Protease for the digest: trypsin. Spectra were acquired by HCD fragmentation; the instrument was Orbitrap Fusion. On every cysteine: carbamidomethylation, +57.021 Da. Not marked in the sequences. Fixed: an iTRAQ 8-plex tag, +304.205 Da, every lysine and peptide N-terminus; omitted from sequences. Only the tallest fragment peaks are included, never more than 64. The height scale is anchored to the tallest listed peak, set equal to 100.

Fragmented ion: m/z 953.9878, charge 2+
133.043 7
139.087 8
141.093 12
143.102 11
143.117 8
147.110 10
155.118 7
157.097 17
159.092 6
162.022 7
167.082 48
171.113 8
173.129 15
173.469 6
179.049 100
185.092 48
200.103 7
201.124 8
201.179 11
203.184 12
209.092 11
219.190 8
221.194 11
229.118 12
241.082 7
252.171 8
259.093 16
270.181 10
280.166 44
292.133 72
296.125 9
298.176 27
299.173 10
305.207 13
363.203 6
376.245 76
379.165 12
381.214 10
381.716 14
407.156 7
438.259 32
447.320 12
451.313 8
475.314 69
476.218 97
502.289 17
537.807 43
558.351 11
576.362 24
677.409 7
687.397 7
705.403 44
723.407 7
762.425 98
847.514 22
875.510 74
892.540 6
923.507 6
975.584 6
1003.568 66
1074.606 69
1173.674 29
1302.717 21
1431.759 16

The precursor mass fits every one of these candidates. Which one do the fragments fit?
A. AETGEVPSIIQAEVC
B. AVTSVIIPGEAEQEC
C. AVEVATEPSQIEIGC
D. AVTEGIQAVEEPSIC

D
How many b and y ions does each candidate match? 3 for A, 4 for B, 4 for C and 15 for D.

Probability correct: 99%
Fragment ions: y1+ at 179.05, b5+ at 762.43, y4+ at 476.22, b1+ at 376.25, b6+ at 875.51, y2+ at 292.13, b2+ at 475.31, b8+ at 1074.61, b7+ at 1003.57, int PS at 185.09, int PS-H2O at 167.08, b4+ at 705.40, int PSI-H2O at 280.17, b9+ at 1173.67, int PSI at 298.18, b3+ at 576.36, a6+ at 847.51, b10+ at 1302.72, int PS-CO at 157.10, b11+ at 1431.76, int EE at 259.09, int VT-CO at 173.13, a2+ at 447.32, int VE at 229.12, y3+ at 379.17, b3-H2O+ at 558.35, int GI at 171.11, int VT at 201.12, int GI-CO at 143.12, a4+ at 677.41, int EE-H2O at 241.08, b4-H2O+ at 687.40, int QA at 200.10, imm. C(cam) at 133.04